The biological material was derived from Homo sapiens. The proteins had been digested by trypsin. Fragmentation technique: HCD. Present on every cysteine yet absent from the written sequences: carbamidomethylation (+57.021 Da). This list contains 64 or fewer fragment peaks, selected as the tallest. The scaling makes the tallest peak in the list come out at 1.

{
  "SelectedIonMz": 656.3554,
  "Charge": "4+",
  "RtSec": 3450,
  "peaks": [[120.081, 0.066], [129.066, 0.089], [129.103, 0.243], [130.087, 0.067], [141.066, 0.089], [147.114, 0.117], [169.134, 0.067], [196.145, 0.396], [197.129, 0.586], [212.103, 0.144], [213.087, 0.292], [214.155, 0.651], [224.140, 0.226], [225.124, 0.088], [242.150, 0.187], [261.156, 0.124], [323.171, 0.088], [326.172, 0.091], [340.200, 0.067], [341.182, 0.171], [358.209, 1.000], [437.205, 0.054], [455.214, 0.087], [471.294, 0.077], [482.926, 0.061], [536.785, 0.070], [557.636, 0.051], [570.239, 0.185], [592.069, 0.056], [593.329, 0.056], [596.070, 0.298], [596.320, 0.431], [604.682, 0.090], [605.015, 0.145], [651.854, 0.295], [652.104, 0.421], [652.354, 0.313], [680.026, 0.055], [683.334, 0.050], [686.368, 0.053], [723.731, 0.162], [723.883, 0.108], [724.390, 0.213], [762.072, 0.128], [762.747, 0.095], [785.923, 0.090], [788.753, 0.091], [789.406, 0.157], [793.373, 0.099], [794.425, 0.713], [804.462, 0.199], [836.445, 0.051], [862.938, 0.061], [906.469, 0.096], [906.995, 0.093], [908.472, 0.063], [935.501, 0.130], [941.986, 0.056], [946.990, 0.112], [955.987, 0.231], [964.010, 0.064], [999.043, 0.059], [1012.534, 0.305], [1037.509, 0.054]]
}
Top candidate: QLPDLEDLKKQELHMFSVIPNK
Confidence: very strong, 99%
Not ruled out: none in contention
Mass error: +1.4 ppm; Bonds covered: 13 of 21; Order not shown by the fragments: Q1-L2, L5-D7, L8-K9, K10-E12, F16-V18
Fragment assignments: 120.08 (imm F) | 129.10 (y1-H2O) | 130.09 (y1-NH3) | 147.11 (y1) | 212.10 (internal-PN) | 213.09 (internal-PD) | 214.16 (a2) | 224.14 (b2-H2O) | 225.12 (b2-NH3) | 242.15 (b2) | 261.16 (y2) | 326.17 (internal-LPD) | 340.20 (y3-H2O) | 341.18 (y3-NH3) | 358.21 (y3) | 437.21 (b4-NH3) | 455.21 (internal-PDLE) | 471.29 (y4) | 536.79 (y9²⁺) | 570.24 (internal-PDLED) | 593.33 (y10²⁺) | 596.07 (y20⁴⁺) | 596.32 (y20⁴⁺ isotope) | 604.68 (y15³⁺) | 605.02 (y15³⁺ isotope) | 651.85 (prec-H2O⁴⁺) | 652.10 (prec-NH3⁴⁺) | 652.35 (prec-NH3⁴⁺ isotope) | 723.73 (y18³⁺) | 762.07 (y19³⁺) | 785.92 (y13²⁺) | 793.37 (b7-H2O) | 794.43 (y20³⁺) | 804.46 (y7) | 906.47 (b8-H2O) | 935.50 (y8)